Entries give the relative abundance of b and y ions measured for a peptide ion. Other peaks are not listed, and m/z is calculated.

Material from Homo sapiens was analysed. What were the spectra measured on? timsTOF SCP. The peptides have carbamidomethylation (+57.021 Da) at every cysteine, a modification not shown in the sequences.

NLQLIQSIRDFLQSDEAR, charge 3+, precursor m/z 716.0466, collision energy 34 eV
356.193   67 [b3]
469.277   31 [b4]
577.258   73 [y5]
705.316   46 [y6]
721.412   100 [b12^2]
782.889   24 [y13^2]
839.431   33 [y14^2]
895.973   56 [y15^2]
960.003   71 [y16^2]
1349.681   5 [y11]

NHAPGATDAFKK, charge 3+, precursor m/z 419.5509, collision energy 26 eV
323.146   100 [b3]
355.198   76 [y6^2]
420.199   19 [b4]
422.276   100 [y3]
477.220   79 [b5]
493.313   94 [y4]
548.258   39 [b6]
608.340   38 [y5]
709.388   68 [y6]

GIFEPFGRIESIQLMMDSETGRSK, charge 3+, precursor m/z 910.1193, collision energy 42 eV
318.181   24 [b3]
440.212   93 [y8^2]
447.224   65 [b4]
447.267   6 [y4]
505.732   83 [y9^2]
548.315   58 [y5]
571.252   71 [y10^2]
627.794   90 [y11^2]
673.859   81 [b12^2]
677.358   56 [y6]
691.345   55 [b6]
737.888   100 [b13^2]
764.390   69 [y7]
794.430   68 [b14^2]
859.950   41 [b15^2]
879.417   58 [y8]
1010.457   58 [y9]
1091.021   55 [b19^2]
1141.498   28 [y10]
1141.545   49 [b20^2]
1141.567   73 [y20^2]
1206.088   55 [y21^2]
1233.626   42 [b11]
1279.623   63 [y22^2]
1382.640   49 [y12]

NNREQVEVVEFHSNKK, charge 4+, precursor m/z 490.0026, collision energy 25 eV
275.208   6 [y2]
321.651   36 [b5^2]
385.194   24 [b3]
389.251   7 [y3]
494.764   44 [y8^2]
514.237   39 [b4]
544.298   43 [y9^2]
608.820   100 [y10^2]
613.342   35 [y5]
642.295   42 [b5]
658.354   46 [y11^2]
741.360   24 [b12^2]
741.364   25 [b6]
760.410   26 [y6]
870.406   21 [b7]
889.453   12 [y7]

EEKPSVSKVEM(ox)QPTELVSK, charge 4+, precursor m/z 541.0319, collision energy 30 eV
333.213   63 [y3]
387.224   82 [y7^2]
446.297   48 [y4]
451.253   100 [y8^2]
571.272   48 [b5]
575.340   58 [y5]
676.388   33 [y6]
773.440   41 [y7]
885.468   52 [b8]

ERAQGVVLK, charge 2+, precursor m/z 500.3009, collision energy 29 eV
260.197   38 [y2]
286.151   7 [b2]
357.188   34 [b3]
359.265   30 [y3]
458.334   31 [y4]
485.247   20 [b4]
515.355   20 [y5]
542.268   100 [b5]
641.337   83 [b6]
714.451   55 [y7]
740.405   52 [b7]
853.489   48 [b8]

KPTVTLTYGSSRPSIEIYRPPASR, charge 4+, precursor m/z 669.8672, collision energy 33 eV
226.155   100 [b2]
342.201   66 [y6^2]
426.271   47 [b4]
481.271   37 [b9^2]
527.294   42 [y5]
527.319   32 [b5]
646.354   5 [b12^2]
693.380   38 [y12^2]
741.451   27 [b7]
771.431   18 [y13^2]
814.947   51 [y14^2]
859.460   39 [b16^2]

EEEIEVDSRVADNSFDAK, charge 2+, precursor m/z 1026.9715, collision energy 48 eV
388.135   65 [b3]
480.245   100 [y4]
681.320   77 [y6]
1209.586   46 [y11]
1257.596   24 [b11]

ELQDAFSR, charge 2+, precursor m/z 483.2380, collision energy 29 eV
409.219   59 [y3]
480.257   72 [y4]
486.219   19 [b4]
557.257   29 [b5]
595.283   100 [y5]
723.342   72 [y6]
836.426   32 [y7]

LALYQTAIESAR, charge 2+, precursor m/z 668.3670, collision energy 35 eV
298.213   51 [b3]
575.315   72 [y5]
646.352   59 [y6]
747.400   82 [y7]
875.458   58 [y8]
1038.521   100 [y9]

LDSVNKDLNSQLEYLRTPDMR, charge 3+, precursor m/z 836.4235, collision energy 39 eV
316.150   48 [b3]
526.271   36 [y8^2]
657.357   47 [b6]
811.901   100 [y13^2]
868.443   61 [y14^2]
925.957   33 [y15^2]
1140.076   72 [y19^2]

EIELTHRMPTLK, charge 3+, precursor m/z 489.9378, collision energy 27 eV
243.134   45 [b2]
260.197   49 [y2]
361.245   35 [y3]
441.753   56 [y7^2]
458.297   35 [y4]
492.276   66 [y8^2]
548.818   94 [y9^2]
586.308   10 [b5]
589.338   12 [y5]
613.340   100 [y10^2]
661.350   47 [b11^2]
669.882   41 [y11^2]
745.439   36 [y6]
882.498   49 [y7]
983.545   44 [y8]

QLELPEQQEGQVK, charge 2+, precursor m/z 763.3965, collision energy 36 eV
371.193   89 [b3]
560.304   69 [y5]
688.362   89 [y6]
816.421   73 [y7]
1042.516   78 [y9]
1155.600   100 [y10]
1397.727   19 [y12]

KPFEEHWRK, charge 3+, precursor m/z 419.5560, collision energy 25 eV
313.680   40 [y4^2]
373.223   29 [b3]
378.201   29 [y5^2]
442.722   38 [y6^2]
489.293   100 [y3]
502.266   17 [b4]
516.257   35 [y7^2]
555.778   40 [b8^2]
564.783   67 [y8^2]
626.352   34 [y4]
631.309   16 [b5]
755.395   17 [y5]
768.367   7 [b6]
884.437   9 [y6]
1031.506   8 [y7]